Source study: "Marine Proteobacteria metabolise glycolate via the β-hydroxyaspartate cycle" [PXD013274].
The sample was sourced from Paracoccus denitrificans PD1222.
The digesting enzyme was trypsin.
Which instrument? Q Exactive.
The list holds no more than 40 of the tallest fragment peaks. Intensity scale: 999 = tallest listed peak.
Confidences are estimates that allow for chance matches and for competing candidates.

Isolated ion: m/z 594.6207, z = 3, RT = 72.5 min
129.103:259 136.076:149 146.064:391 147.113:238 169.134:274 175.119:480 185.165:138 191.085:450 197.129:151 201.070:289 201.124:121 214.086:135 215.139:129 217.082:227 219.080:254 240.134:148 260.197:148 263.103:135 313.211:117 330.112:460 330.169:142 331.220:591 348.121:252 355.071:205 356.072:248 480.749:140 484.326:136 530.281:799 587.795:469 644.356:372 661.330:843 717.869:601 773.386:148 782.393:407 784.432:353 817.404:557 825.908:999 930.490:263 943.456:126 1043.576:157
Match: MSELFDVSLNAEDRR
Confidence: near certain
Elemental formula: C74H120N22O27S; Precursor error: -0.6 ppm; Cleavages seen: 9 of 14; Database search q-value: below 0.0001; Protein match: Glyoxylate reductase (Pden_1941, A1B3E0); Position in protein: 30-44; Taxon: Paracoccus denitrificans; Observed mass: 1780.840 Da; Order taken from the database: S8-D13
Fragment annotation: 175.119 y1 | 331.220 y2 | 480.749 y8++ | 530.281 y9++ | 587.795 y10++ | 661.330 y11++ | 717.869 y12++ | 782.393 y13++ | 825.908 y14++ | 219.080 b2 | 348.121 b3 | 313.211 y2-H2O | 943.456 y8-NH3 | 773.386 y13-H2O++ | 201.070 b2-H2O | 330.112 b3-H2O | 191.085 a2 | 201.124 int. SL | 217.082 int. SE | 263.103 int. FD | 330.169 int. SEL